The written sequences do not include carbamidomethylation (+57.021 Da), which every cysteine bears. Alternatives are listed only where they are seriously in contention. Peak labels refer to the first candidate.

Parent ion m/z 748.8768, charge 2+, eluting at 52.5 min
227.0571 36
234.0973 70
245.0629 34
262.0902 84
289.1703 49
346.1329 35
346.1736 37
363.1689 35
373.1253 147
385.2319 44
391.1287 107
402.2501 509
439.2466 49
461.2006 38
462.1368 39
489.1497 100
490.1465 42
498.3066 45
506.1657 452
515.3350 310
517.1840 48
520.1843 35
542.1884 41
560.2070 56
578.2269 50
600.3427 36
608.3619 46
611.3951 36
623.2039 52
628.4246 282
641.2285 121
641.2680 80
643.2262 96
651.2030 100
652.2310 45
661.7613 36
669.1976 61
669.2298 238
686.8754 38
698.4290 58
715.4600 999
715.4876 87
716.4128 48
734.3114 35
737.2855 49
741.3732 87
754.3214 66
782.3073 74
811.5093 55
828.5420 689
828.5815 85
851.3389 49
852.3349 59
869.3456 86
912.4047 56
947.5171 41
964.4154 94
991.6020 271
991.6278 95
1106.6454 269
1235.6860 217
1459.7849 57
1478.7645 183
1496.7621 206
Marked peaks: a2 at 234.0973, b2 at 262.0902, y2 at 289.1703, b3-H2O at 373.1253, y3-NH3 at 385.2319, b3 at 391.1287, y3 at 402.2501, y4-NH3 at 498.3066, b4 at 506.1657, y4 at 515.3350, y5-NH3 at 611.3951, y5 at 628.4246, a5 at 641.2285, b5-H2O at 651.2030, b5 at 669.2298, y6-NH3 at 698.4290, y6 at 715.4600, a6 at 754.3214, b6 at 782.3073, y7-NH3 at 811.5093, y7 at 828.5420, b7-H2O at 851.3389, b7 at 869.3456, b8-H2O at 964.4154, y8 at 991.6020, y9 at 1106.6454, y10 at 1235.6860, precursor at 1496.7621
Rank 1: CTEDYLSLILNR
How sure: 99%
Calculated monoisotopic mass: 1495.7341 Da
Explained intensity: 74%
Backbone bonds with an ion: 9 of 11
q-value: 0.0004
Specificity: one end was not made by the enzyme
Stretches of unproven order: C1-T2, N11-R12

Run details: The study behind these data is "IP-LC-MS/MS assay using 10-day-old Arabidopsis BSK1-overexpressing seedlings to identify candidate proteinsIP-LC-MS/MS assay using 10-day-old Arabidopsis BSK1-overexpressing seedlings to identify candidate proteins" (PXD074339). This one is from Arabidopsis thaliana. Proteins were proteolysed with trypsin. Fragmentation was carried out by CID, with timsTOF Pro as the instrument.